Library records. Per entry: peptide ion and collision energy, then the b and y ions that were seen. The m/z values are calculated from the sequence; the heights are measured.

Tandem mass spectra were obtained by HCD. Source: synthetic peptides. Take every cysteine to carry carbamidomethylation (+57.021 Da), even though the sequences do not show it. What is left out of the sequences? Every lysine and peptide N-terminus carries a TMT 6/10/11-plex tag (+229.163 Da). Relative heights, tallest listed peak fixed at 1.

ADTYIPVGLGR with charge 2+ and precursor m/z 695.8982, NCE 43
```
175.119:0.81 y1
232.140:0.21 y2
301.207:0.36 b1
345.224:0.09 y3
402.246:0.25 y4
416.234:1.00 b2
501.314:0.06 y5
517.282:0.74 b3
598.367:0.51 y6
680.345:0.92 b4
711.451:0.09 y7
793.429:0.39 b5
874.515:0.08 y8
890.482:0.02 b6
975.562:0.32 y9
989.551:0.02 b7
1046.572:0.02 b8
1090.589:0.05 y10
```

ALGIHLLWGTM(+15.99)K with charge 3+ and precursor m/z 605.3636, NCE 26
```
312.683:0.01 y3 2+
361.232:0.73 b5 2+
376.276:0.06 y1
417.774:1.00 b6 2+
434.233:0.14 y5 2+
471.313:0.01 b3
474.316:0.86 b7 2+
490.775:0.04 y6 2+
523.311:0.07 y2
547.318:0.03 y7 2+
567.355:0.25 b8 2+
595.866:0.23 b9 2+
615.847:0.02 y8 2+
624.359:0.11 y3
646.390:0.04 b10 2+
681.380:0.39 y4
719.908:0.02 b11 2+
721.456:0.08 b5
834.540:0.04 b6
867.460:0.30 y5
947.624:0.05 b7
980.544:0.10 y6
1093.628:0.02 y7
```

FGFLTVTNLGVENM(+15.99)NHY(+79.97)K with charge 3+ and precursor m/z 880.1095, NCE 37
```
376.276:1.00 y1
377.239:0.31 b1
378.686:0.48 y3 2+
434.260:0.18 b2
435.707:0.25 y4 2+
509.225:0.08 y5 2+
566.246:0.15 y6 2+
581.328:0.56 b3
619.305:0.76 y2
630.768:0.07 y7 2+
694.413:0.64 b4
708.813:0.10 y9 2+
756.364:0.42 y3
795.460:0.91 b5
870.407:0.24 y4
894.529:0.59 b6
995.576:0.32 b7
1109.619:0.56 b8
1222.703:0.20 b9
1279.725:0.30 b10
1378.793:0.08 b11
```

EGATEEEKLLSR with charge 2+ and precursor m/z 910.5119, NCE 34
```
175.119:0.85 y1
359.213:1.00 b1
375.235:0.20 y3
416.234:0.21 b2
487.271:0.62 b3
488.319:0.31 y4
588.319:0.24 b4
666.856:0.23 b8 2+
667.380:0.18 y9 2+
717.362:0.36 b5
723.398:0.23 b9 2+
731.409:0.67 y11 2+
779.940:0.50 b10 2+
823.456:0.57 b11 2+
845.577:0.53 y5
974.620:0.48 y6
975.447:0.28 b7
1103.662:0.28 y7
1461.811:0.41 y11
```

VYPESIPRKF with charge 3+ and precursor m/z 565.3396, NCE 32
```
166.086:0.02 y1
329.239:0.22 b1
388.753:0.12 y4 2+
445.295:0.04 y5 2+
488.811:1.00 y6 2+
492.302:0.32 b2
523.344:0.10 y2
553.332:0.01 y7 2+
586.337:0.05 b8 2+
589.355:0.02 b3
601.858:0.34 y8 2+
683.390:0.58 y9 2+
718.397:0.55 b4
776.498:0.06 y4
805.429:0.38 b5
918.513:0.10 b6
1202.709:0.08 y8
```

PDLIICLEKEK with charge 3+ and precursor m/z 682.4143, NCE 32
```
376.276:0.33 y1
431.792:0.38 y3 2+
442.250:0.73 b2
496.313:0.06 y4 2+
505.318:0.09 y2
552.855:0.07 y5 2+
555.334:0.14 b3
632.870:0.23 y6 2+
668.418:0.25 b4
689.412:0.22 y7 2+
745.954:0.22 y8 2+
770.962:0.14 b9 2+
781.502:0.11 b5
802.497:1.00 y9 2+
835.484:0.29 b10 2+
860.010:0.09 y10 2+
862.576:0.08 y3
941.533:0.07 b6
991.619:0.07 y4
1054.617:0.04 b7
1104.703:0.06 y5
1183.659:0.13 b8
1264.734:0.09 y6
1377.818:0.05 y7
```

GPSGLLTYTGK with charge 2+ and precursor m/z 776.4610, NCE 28
```
287.192:0.45 b1
376.276:0.18 y1
384.244:0.03 b2
433.297:0.38 y2
471.276:0.14 b3
528.298:0.15 b4
534.345:0.34 y3
633.369:0.19 y10 2+
641.382:0.37 b5
697.408:0.33 y4
754.466:1.00 b6
798.456:0.55 y5
855.514:0.24 b7
911.540:0.30 y6
1018.577:0.14 b8
1024.624:0.06 y7
1081.646:0.09 y8
1119.625:0.15 b9
1176.646:0.04 b10
1265.730:0.20 y10
```

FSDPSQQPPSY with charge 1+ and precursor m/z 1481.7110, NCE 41
```
182.081:0.03 y1
269.113:0.06 y2
366.166:0.14 y3
377.239:0.20 b1
463.219:0.11 y4
464.271:0.18 b2
579.298:1.00 b3
676.350:0.03 b4
763.382:0.07 b5
891.441:0.04 b6
```

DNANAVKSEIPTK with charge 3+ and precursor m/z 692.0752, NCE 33
```
345.197:0.32 b1
376.276:0.33 y1
459.240:0.09 b2
477.323:0.08 y2
530.277:0.09 b3
574.376:1.00 y3
586.345:0.21 b7 2+
629.861:0.12 b8 2+
630.900:0.12 y7 2+
644.320:0.16 b4
687.460:0.15 y4
694.383:0.78 b9 2+
715.357:0.18 b5
715.953:0.09 y9 2+
750.925:0.32 b10 2+
772.974:0.05 y10 2+
814.426:0.15 b6
816.503:0.04 y5
865.514:0.11 y12 2+
903.535:0.13 y6
```

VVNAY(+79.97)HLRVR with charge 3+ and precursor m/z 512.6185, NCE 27
```
175.119:0.90 y1
215.648:0.38 y3 2+
272.190:0.94 y4 2+
274.187:0.47 y2
329.239:0.15 b1
340.719:1.00 y5 2+
428.307:0.08 b2
430.288:0.27 y3
462.234:0.12 y6 2+
497.241:0.39 b6 2+
497.753:0.21 y7 2+
542.350:0.08 b3
543.373:0.10 y4
553.784:0.12 b7 2+
604.308:0.11 y9 2+
613.387:0.08 b4
631.834:0.34 b8 2+
680.431:0.01 y5
681.368:0.40 b9 2+
856.417:0.12 b5
923.461:0.01 y6
993.476:0.05 b6
994.498:0.02 y7
```

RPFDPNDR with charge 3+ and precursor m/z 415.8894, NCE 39
```
175.119:0.50 y1
193.639:0.07 b1 2+
251.124:0.06 y4 2+
290.146:0.06 y2
315.700:0.08 b3 2+
373.213:1.00 b4 2+
386.271:0.03 b1
404.189:0.10 y3
421.740:0.04 b5 2+
430.698:0.01 y7 2+
478.761:0.05 b6 2+
501.242:0.93 y4
536.275:0.07 b7 2+
616.269:0.04 y5
630.393:0.04 b3
745.419:0.02 b4
860.390:0.03 y7
```

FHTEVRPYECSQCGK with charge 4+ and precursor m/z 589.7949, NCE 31
```
257.652:0.05 b2 2+
297.168:0.13 y3 2+
308.176:0.05 b3 2+
361.197:0.02 y4 2+
372.698:0.04 b4 2+
376.276:0.19 y1
377.239:0.03 b1
404.713:0.01 y5 2+
433.297:1.00 y2
463.577:0.07 b9 3+
500.282:0.09 b6 2+
514.298:0.09 b2
516.920:0.11 b10 3+
545.931:0.11 b11 3+
588.617:0.04 b12 3+
593.328:0.89 y3
615.345:0.01 b3
630.340:0.07 b8 2+
641.961:0.02 b13 3+
694.862:0.46 b9 2+
721.386:0.09 y4
744.388:0.07 b4
774.877:0.34 b10 2+
806.892:0.05 y11 2+
808.418:0.04 y5
818.393:0.32 b11 2+
882.422:0.28 b12 2+
```

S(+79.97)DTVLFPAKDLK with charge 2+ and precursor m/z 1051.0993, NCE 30
```
376.276:0.28 y1
397.169:0.14 b1
489.360:0.57 y2
512.195:0.31 b2
565.371:0.14 y6 2+
604.387:0.12 y3
795.505:0.22 y10 2+
806.923:0.10 b10 2+
825.396:0.31 b5
853.019:0.13 y11 2+
972.464:0.36 b6
1129.734:1.00 y6
1276.803:0.37 y7
1389.887:0.29 y8
1590.003:0.17 y10
```